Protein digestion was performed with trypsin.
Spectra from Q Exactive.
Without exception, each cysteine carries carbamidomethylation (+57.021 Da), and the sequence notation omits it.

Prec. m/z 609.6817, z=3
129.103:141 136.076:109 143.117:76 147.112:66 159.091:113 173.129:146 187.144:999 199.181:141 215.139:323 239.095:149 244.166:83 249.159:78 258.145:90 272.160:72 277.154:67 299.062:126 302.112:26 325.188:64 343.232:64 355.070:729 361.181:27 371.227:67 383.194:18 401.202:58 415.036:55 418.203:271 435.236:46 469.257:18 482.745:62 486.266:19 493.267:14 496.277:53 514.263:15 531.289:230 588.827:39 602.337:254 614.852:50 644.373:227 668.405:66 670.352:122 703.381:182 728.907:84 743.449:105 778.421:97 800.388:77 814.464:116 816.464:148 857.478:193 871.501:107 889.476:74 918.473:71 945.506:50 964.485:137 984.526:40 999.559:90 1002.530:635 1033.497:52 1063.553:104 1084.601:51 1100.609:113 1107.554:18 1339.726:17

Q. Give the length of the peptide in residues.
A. 18 residues long.

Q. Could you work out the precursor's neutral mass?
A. Subtract 1.00728 from the m/z and multiply the result by 3: 1826.023 Da.

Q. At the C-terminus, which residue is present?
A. R (arginine).

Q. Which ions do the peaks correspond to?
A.
ion	m/z
y4	418.203
y5	531.289
y6	644.373
y17++	857.478
a2	173.129
y11	1100.609
y9	871.501
y7	743.449
b3	258.145
y10	999.559
y14++	728.907
b4	371.227
a4	343.232
b11	1084.601
y12++	614.852
y3	361.181
y5-NH3	514.263

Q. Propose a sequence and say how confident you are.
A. ISGLLDKTQGAVLIGGER, probability 99%
Probably co-isolated: TLGELTPNLMK (2+, m/z 608.83): y1 147.112, b2 215.139, b3 272.160, b4 401.202, y5 602.337, y6 703.381, y7 816.464, y8 945.506, y9 1002.530